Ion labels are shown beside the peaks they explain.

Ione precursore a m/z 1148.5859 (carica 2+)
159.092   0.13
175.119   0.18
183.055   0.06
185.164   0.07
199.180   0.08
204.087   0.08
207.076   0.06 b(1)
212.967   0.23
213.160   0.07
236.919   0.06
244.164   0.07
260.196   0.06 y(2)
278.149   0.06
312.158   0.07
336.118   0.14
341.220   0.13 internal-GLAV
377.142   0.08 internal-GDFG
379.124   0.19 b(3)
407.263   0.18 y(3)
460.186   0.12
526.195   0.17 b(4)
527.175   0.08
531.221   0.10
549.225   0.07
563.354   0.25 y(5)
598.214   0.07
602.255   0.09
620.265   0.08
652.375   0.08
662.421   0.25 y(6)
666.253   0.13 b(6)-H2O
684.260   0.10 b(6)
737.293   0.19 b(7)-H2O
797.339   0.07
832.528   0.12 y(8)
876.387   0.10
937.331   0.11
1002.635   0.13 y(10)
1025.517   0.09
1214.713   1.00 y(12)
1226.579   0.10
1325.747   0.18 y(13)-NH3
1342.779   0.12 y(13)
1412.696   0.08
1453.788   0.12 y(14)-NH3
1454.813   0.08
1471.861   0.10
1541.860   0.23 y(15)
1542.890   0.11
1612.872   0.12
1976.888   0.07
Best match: [Carbamyl]-YGDFGTAAQQPDGLAVVGVFLK
Match probability: 90%
PTMs: carbamylation on the N-terminus
Precursor error: +1.6 ppm
Intensity explained: 55%
Bond coverage: 13 of 21
Organism: Bos taurus
Measured neutral mass: 2295.157 Da

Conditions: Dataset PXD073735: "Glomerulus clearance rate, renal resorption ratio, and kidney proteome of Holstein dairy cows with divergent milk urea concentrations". The biological source of the sample is Bos taurus. Conditions of this sample: strain: German Holstein; material: kidney cortex and medulla; medium: total mixed ration, 15% crude protein. Enzymatic digestion was performed using trypsin. The measurements were made on Q Exactive HF.